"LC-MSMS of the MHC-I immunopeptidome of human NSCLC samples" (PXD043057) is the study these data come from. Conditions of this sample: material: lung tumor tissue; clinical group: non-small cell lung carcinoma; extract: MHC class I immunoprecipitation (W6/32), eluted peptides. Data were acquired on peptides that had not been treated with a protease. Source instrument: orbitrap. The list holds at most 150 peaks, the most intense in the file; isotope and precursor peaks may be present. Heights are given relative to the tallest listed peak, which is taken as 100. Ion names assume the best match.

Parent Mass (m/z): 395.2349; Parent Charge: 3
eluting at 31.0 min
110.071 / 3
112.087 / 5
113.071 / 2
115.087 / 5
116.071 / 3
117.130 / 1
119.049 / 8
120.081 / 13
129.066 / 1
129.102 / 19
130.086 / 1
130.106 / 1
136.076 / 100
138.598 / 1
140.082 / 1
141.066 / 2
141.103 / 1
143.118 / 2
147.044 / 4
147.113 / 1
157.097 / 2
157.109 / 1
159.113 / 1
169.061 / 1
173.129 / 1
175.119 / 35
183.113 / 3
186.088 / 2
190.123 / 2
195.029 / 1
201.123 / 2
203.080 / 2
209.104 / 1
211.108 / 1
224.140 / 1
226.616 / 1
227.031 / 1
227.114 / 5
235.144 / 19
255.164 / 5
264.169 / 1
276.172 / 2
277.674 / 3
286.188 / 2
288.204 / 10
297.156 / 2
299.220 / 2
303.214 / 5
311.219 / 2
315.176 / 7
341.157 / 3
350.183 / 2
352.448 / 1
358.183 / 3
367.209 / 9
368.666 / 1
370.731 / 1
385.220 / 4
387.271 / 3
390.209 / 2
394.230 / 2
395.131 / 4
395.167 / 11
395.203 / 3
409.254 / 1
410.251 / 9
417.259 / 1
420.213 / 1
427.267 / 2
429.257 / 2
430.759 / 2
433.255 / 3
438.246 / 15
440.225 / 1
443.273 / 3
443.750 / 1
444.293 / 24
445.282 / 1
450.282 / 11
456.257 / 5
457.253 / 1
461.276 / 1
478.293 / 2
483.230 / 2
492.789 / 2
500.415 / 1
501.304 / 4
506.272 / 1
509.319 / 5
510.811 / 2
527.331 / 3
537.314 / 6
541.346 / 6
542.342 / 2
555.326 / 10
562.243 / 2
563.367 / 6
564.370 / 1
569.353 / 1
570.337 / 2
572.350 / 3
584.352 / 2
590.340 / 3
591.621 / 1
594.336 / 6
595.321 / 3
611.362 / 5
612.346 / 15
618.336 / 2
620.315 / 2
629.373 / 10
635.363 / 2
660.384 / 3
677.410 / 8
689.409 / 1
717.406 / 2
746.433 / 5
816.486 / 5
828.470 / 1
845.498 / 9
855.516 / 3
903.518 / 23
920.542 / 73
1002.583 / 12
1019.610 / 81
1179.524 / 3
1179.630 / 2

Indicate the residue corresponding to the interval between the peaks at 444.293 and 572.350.
Difference 128.057, in line with glutamine (Q) (residue mass 128.059).

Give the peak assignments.
m/z 112.087: imm(R-NH3)
m/z 157.109: y1-H2O+
m/z 175.119: y1+
m/z 201.123: a2+
m/z 211.108: b2-H2O+
m/z 288.204: y2+
m/z 367.209: b3-H2O+
m/z 385.220: b3+
m/z 387.271: y3+
m/z 390.209: b8-H2O++
m/z 427.267: y4-NH3+
m/z 438.246: b4-H2O+
m/z 444.293: y4+
m/z 456.257: b4+
m/z 478.293: y9++
m/z 527.331: a5+
m/z 537.314: b5-H2O+
m/z 555.326: b5+
m/z 572.350: y5+
m/z 584.352: a6+
m/z 594.336: b6-H2O+
m/z 595.321: b6-NH3+
m/z 612.346: b6+
m/z 629.373: y6+

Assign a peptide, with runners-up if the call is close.
EVRAVGQGVLR
Probability correct: 99%
Close rivals: n/a
Likely interfering peptide: YVSRNIFKR (3+, m/z 394.90): y2+ 303.214, y3+ 450.282, b4+ 506.272, y4+ 563.367, b5+ 620.315, y5+ 677.410, y7+ 920.542, y8+ 1019.610